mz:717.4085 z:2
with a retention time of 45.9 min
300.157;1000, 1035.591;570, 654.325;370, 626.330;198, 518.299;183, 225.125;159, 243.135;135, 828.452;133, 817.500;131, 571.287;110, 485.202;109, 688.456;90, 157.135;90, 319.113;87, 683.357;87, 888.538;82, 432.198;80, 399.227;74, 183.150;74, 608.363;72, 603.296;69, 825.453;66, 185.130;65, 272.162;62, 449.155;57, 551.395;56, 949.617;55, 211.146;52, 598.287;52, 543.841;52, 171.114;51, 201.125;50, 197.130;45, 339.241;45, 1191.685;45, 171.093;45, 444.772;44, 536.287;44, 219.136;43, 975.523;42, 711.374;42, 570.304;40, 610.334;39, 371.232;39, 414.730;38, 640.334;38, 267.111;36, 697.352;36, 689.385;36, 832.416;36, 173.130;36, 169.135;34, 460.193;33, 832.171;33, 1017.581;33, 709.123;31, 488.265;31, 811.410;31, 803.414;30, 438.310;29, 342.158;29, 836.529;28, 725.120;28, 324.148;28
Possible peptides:
  [+42.0106]-SIGVPIKVLHEAE - 0.99
PTMs: acetylation on the N-terminus
Elemental formula: C65H108N16O20
Precursor error: +6.9 ppm
Bond coverage: 9 of 12
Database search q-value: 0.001
Source protein: Small nuclear ribonucleoprotein Sm D3 (SNRPD3, P62318)
Taxon: Homo sapiens
Residues whose order the peaks leave open: S1-I2, P5-I6, A12-E13
Ion assignments:
485.202  y4
598.287  y5
697.352  y6
825.453  y7
1035.591  y9
518.299  y9^2
1191.685  y11
243.135  b2
300.157  b3
399.227  b4
836.529  b8
949.617  b9
543.841  b10^2
608.363  b11^2
1017.581  y9-18
225.125  b2-18
272.162  a3
371.232  a4
169.135  internal VP-28
171.114  internal IG
183.150  internal PI-28
197.130  internal VP
211.146  internal PI
267.111  internal HE
339.241  internal PIK
438.310  internal VPIK
551.395  internal PIKVL
688.456  internal PIKVLH

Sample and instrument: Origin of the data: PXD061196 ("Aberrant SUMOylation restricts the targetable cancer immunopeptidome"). The sample comes from Homo sapiens. Recorded for this sample: strain: Karpas-1106P; material: cells (cell line); health: primary mediastinal large B-cell lymphoma; extract: HLA class-I bound peptides (W6/32 immunopurification). Was there a digestion step? No, the peptides were measured without protease treatment. Which instrument and fragmentation? Q Exactive and HCD.